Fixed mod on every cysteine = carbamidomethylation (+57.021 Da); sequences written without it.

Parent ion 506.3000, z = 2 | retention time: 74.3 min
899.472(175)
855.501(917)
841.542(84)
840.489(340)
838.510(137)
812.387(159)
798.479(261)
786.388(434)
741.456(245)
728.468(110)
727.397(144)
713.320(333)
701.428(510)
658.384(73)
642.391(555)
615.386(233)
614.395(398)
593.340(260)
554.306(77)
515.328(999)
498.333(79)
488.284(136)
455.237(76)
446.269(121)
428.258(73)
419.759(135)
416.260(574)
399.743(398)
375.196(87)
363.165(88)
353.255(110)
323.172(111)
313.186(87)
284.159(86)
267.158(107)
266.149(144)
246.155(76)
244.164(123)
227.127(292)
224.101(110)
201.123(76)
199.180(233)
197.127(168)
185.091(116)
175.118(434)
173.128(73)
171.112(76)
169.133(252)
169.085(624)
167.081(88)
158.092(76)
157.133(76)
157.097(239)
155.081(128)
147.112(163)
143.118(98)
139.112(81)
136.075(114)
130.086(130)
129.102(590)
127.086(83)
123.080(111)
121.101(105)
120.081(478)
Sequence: [Carbamyl]-LGPSVVGLAR
Match confidence: 99%
Molecular formula: C44H78N14O13; Matched intensity: 41%; Cleavages seen: 8 of 9; Protein match: Protein RRP5 homolog (PDCD11, Q14690); Protein positions: 1343-1352; Protein's organism: Homo sapiens
Fragment matches:
mz,ion
175.118,y(1)
246.155,y(2)
416.260,y(4)
515.328,y(5)
614.395,y(6)
701.428,y(7)
798.479,y(8)
399.743,y(8)(2+)
855.501,y(9)
428.258,y(9)(2+)
157.097,b(1)
158.092,y(1)-NH3
129.102,a(1)
266.149,internal-PSV-H2O
284.159,internal-PSV

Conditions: Sample species: Homo sapiens. Sample details: run type: fraction series; strain: HEK293; material: cells; dose: 1 mg peptide; fraction: 04. Digestion enzyme: trypsin. The peptide ions were fragmented by HCD.